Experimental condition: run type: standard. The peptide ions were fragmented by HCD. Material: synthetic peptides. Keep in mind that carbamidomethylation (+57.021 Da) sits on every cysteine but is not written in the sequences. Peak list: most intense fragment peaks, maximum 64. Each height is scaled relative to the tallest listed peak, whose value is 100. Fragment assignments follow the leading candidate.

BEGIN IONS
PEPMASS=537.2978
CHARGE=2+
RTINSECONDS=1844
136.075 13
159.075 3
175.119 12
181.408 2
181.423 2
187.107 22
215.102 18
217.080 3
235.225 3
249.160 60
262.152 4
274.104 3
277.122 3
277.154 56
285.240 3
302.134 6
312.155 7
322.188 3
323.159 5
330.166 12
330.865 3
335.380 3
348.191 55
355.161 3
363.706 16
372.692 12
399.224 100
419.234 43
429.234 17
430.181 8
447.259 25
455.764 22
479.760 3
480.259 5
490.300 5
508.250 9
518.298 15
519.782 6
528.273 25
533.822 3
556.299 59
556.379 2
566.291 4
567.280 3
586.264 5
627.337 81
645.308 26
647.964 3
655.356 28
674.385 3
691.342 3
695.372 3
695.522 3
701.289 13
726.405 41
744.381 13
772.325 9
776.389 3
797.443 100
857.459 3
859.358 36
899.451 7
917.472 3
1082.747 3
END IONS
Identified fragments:
mz,ion
175.119,y1 +R
322.188,y2 +F
556.299,y4 +HP
627.337,y5 +A
726.405,y6 +V
363.706,y6++
797.443,y7 +A
399.224,y7++
455.764,y8++ +L
277.154,b2 +YL
348.191,b3 +A
447.259,b4 +V
518.298,b5 +A
655.356,b6 +H
249.160,a2
490.300,a5
136.075,Imm-Y
Assignment: YLAVAHPFR - 99%
Elemental formula: C52H76N14O11; Intensity explained: 64%; Backbone bonds with an ion: 8 of 8; Precursor neutral mass: 1072.581 Da
Likely co-fragmented peptide: DTIVHFGER/2 at m/z 537.27, with b2 217.080, b3 330.166, b4 429.234, y4 508.250, b5 566.291, y5 645.308, y6 744.381, y7 857.459